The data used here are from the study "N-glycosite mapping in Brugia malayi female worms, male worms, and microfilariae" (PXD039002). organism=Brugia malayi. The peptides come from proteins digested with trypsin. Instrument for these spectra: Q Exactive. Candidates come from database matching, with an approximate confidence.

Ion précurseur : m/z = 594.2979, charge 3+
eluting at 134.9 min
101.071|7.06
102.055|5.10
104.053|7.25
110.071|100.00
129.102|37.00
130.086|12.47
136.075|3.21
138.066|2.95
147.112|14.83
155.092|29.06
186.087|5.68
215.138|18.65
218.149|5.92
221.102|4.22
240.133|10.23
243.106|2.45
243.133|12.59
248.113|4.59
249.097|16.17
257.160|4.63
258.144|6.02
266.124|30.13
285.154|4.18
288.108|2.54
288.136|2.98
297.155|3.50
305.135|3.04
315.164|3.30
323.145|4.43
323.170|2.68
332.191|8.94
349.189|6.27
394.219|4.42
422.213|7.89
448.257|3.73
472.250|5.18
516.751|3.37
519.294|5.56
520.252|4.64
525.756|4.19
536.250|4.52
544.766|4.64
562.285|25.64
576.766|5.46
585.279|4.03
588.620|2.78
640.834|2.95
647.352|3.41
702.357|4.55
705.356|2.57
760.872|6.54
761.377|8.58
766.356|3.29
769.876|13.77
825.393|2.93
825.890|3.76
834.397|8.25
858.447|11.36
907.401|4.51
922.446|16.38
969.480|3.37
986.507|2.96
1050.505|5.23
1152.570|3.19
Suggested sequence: LEEEKYDINQAVMAK
Assignment confidence: very strong
PTMs: none
Precursor mass error: +0.3 ppm
Bonds covered: 12 of 14
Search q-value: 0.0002
Source protein: Bm7540 (Bm1_35060, A0A0H5SLJ5)
Location: 131-145
Organism: Brugia malayi
Measured neutral mass: 1779.872 Da
Order taken from the database: Y6-D7, I8-N9
Ions assigned: 129.102 [y1-18], 215.138 [a2], 147.112 [y1], 769.876 [y13(2+)], 243.133 [b2], 130.086 [y1-17], 761.377 [y13-18(2+) M+1], 834.397 [y14(2+)], 104.053 [immonium M], 101.071 [immonium Q], 760.872 [y13-18(2+)], 349.189 [y3], 218.149 [y2], 519.294 [y5], 102.055 [immonium E], 907.401 [b7], 825.890 [y14-17(2+)], 448.257 [y4], 647.352 [y6], 136.075 [immonium Y], 1152.570 [y10], 640.834 [y11(2+)], 825.393 [y14-18(2+)], 588.620 [precursor-17(3+)], 705.356 [y12(2+)]